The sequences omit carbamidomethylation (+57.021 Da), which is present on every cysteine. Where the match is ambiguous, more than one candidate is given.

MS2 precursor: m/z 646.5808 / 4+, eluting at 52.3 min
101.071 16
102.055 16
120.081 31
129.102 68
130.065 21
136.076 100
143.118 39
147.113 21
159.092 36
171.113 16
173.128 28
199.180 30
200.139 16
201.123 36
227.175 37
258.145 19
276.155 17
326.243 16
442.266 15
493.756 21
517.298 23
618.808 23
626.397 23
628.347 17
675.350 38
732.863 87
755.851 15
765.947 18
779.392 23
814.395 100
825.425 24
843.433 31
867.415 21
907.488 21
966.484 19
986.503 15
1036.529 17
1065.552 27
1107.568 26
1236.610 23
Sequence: AKELWQSIYN(+0.98)LEAEKFDLQEK
Conf.: secure, 99%
Modifications: deamidation on N10
Formula: C118H179N27O38
Matched intensity: 73%
Bond coverage: 15 of 20
Protein match: Troponin T, cardiac muscle (TNNT2, P45379)
Peak labels: [(147.113, "y1"), (276.155, "y2"), (517.298, "y4"), (779.392, "y6"), (907.488, "y7"), (1036.529, "y8"), (1107.568, "y9"), (1236.610, "y10"), (618.808, "y10++"), (675.350, "y11++"), (732.863, "y12++"), (814.395, "y13++"), (200.139, "b2"), (442.266, "b4"), (628.347, "b5"), (843.433, "b7"), (129.102, "y1-H2O"), (258.145, "y2-H2O"), (825.425, "b7-H2O"), (173.128, "int SI-CO"), (201.123, "int SI"), (101.071, "imm Q"), (102.055, "imm E"), (120.081, "imm F"), (136.076, "imm Y"), (159.092, "imm W")]

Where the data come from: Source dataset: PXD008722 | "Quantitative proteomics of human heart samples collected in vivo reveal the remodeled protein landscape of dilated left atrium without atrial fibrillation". The specimen is from Homo sapiens. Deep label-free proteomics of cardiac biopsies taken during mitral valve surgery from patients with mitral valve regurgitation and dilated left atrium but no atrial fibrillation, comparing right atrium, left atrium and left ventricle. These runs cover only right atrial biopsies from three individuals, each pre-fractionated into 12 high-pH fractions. Conditions of this sample: material: right atrium biopsy; clinical group: mitral valve regurgitation; fraction: 7. Proteins were cut into peptides with trypsin. Mass spectrometer Q Exactive, fragmentation HCD.